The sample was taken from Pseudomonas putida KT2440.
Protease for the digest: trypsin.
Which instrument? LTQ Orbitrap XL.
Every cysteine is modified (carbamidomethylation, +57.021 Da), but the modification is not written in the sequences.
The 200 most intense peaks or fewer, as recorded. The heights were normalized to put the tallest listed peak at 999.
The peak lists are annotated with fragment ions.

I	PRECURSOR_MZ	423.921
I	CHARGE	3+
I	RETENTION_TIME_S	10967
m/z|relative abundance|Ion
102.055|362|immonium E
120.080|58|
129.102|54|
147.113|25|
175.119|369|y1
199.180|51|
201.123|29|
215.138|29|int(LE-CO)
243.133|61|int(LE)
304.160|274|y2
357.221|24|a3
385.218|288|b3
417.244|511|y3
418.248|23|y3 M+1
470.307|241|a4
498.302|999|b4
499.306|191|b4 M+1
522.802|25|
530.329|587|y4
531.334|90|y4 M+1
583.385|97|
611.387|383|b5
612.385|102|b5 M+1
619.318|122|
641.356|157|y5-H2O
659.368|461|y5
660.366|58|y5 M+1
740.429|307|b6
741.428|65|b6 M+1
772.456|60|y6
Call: REVLLELLER
Confidence: 99%
PTMs: none
Formula: C56H100N16O17
Theoretical neutral mass: 1268.7452 Da
Cleavages seen: 7 of 9
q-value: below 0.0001
Protein match: Transcription-repair-coupling factor (mfd, Q88KZ1)
Organism: Pseudomonas putida
Order taken from the database: R1-V3